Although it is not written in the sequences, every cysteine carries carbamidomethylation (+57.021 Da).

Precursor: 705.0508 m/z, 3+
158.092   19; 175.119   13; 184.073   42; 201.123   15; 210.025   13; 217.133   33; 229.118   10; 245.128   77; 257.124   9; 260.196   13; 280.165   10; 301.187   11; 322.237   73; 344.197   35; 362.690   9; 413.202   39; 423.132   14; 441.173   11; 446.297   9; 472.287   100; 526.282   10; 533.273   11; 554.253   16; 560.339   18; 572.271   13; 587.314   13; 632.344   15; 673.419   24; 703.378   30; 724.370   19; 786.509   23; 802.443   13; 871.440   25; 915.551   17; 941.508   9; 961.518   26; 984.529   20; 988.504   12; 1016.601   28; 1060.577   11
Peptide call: NAADSIPSIDITELLNSVLK (fairly high, 90%)
Chemical formula: C92H157N23O33; Explained intensity: 26%; Bond coverage: 9 of 19; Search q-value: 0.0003; Species: Salmo salar; Neutral mass: 2112.131 Da; Residues the ladder does not order: N1-A3, D4-I6, P7-I11, S17-V18, L19-K20
Peak labels: a2 = 158.092 | b3 = 257.124 | y2 = 260.196 | internal DSIP = 413.202 | b5-H2O = 441.173 | y4 = 446.297 | b6-H2O = 554.253 | y5 = 560.339 | b6 = 572.271 | y6 = 673.419 | y7 = 786.509 | y8 = 915.551 | y9 = 1016.601

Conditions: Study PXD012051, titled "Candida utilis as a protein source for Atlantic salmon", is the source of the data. The sample material stems from Salmo salar. Experimental condition: material: blood plasma. Digestion: trypsin. Data acquired on Q Exactive.